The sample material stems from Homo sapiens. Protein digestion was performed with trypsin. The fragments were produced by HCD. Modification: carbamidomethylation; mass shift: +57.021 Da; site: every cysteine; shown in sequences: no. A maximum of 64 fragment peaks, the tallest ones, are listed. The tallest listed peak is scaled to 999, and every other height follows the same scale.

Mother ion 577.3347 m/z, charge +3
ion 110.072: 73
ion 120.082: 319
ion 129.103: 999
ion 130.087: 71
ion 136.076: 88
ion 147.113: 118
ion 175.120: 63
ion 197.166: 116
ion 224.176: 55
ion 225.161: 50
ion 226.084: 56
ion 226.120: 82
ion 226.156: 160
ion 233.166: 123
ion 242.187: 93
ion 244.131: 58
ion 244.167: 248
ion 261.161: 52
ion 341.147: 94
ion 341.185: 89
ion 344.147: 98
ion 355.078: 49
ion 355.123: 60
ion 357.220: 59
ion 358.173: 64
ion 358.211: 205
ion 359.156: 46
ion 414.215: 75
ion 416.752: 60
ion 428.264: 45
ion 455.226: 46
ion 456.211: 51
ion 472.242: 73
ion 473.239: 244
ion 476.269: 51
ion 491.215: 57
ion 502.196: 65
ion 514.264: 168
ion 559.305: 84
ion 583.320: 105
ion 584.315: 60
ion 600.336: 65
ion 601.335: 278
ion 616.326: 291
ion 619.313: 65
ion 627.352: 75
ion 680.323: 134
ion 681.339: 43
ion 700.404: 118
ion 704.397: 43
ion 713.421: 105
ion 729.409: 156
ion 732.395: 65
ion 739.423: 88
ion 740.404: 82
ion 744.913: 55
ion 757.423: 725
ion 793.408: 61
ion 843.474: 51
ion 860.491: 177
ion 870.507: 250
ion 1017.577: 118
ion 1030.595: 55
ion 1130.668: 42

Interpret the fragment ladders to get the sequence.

Taking the precursor at m/z 577.3347 with its charge of 3+, we get a neutral mass of 1728.982 Da.

y series | from C-terminus | start H2O + H+ (19.018):
y1 147.113: +128.095 = K
y2 244.167: +97.054 = P
y3 358.211: +114.044 = N
y4 473.239: +115.028 = D
y5 601.335: +128.096 = K
y6 700.404: +99.069 = V
y7 757.423: +57.019 = G
y8 870.507: +113.084 = L/I
y9 1017.577: +147.070 = F
y10 1130.668: +113.091 = L/I
Remaining mass between the last y ion and MH+: 599.32 = a gap of unknown composition

From the N-terminus, the b series, with one proton (1.007) as its origin:
b2 242.187: +241.180 = a gap that may be K + L/I (this step gives no order)
b? 600.336: +358.149 = a gap of unknown composition
b? 713.421: +113.085 = L/I
b? 860.491: +147.070 = F
b? 1030.595: +170.104 = a gap that may be A + V, or G + L/I (this step gives no order)

Combined: <241.180><358.149>LFLGVKDNPK. These steps give only the mass of each gap. Mass does not tell L from I, so L stands for either.

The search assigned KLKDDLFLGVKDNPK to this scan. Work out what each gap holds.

KL weighs 241.179, for the gap of 241.180.
KDD weighs 358.149, for the gap of 358.149.
Peptide mass: 1728.977 Da (calculated).

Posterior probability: 99%
Fragment ions: 120.082 (immonium F) | 129.103 (y1-H2O) | 130.087 (y1-NH3) | 147.113 (y1) | 224.176 (b2-H2O) | 225.161 (b2-NH3) | 226.156 (y2-H2O) | 233.166 (int LF-CO) | 242.187 (b2) | 244.131 (int KD) | 244.167 (y2) | 261.161 (int LF) | 341.185 (y3-NH3) | 344.147 (int DDL) | 357.220 (b6²⁺) | 358.173 (int KDN) | 358.211 (y3) | 359.156 (int KDD) | 455.226 (y4-H2O) | 456.211 (y4-NH3) | 472.242 (int LKDD) | 473.239 (y4) | 491.215 (int DDLF) | 583.320 (y5-H2O) | 584.315 (y5-NH3) | 600.336 (b5) | 601.335 (y5) | 700.404 (y6) | 713.421 (b6) | 739.423 (y7-H2O) | 740.404 (y7-NH3) | 744.913 (y13²⁺) | 757.423 (y7) | 843.474 (b7-NH3) | 860.491 (b7) | 870.507 (y8) | 1017.577 (y9) | 1030.595 (b9) | 1130.668 (y10)
Looks chimeric with: LYHPNNAQLGM[+15.9949]AVMR, 3+, precursor 577.63. Ions: 175.120 (y1) | 414.215 (b3) | 476.269 (y4) | 680.323 (y6) | 793.408 (y7)